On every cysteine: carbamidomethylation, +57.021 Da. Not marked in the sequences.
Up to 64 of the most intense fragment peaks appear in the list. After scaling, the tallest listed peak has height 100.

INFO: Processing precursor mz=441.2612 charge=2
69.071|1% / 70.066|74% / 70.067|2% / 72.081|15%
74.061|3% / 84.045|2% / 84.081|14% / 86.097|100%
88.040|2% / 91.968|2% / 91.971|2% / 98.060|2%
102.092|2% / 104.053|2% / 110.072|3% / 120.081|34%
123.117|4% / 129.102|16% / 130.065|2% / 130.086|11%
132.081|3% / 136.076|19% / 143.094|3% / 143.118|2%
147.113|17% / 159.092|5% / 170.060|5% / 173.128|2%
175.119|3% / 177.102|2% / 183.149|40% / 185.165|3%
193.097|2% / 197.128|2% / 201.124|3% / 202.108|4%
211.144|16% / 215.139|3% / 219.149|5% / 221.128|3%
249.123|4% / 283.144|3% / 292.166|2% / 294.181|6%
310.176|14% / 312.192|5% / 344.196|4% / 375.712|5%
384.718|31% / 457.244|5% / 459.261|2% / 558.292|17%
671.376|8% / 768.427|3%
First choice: LPITFYK [0.99]
Mods: none
Molecular formula: C45H68N8O10
Intensity explained: 84%
Backbone bonds with an ion: 6 of 6
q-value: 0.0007
Measured neutral mass: 880.508 Da
Labelled peaks: 147.113 = y1, 310.176 = y2, 457.244 = y3, 558.292 = y4, 671.376 = y5, 768.427 = y6, 384.718 = y6++, 211.144 = b2, 129.102 = y1-H2O, 130.086 = y1-NH3, 292.166 = y2-H2O, 375.712 = y6-H2O++, 183.149 = a2, 197.128 = IT-H2O internal, 215.139 = IT internal, 221.128 = TF-CO internal, 249.123 = TF internal, 294.181 = PIT-H2O internal, 312.192 = PIT internal, 459.261 = PITF internal, 70.066 = Imm-P, 74.061 = Imm-T, 84.081 = Imm-K-NH3, 86.097 = Imm-L/I, 120.081 = Imm-F, 136.076 = Imm-Y

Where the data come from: Proteins were subjected to digestion with trypsin. Data were collected with HCD fragmentation on Q Exactive.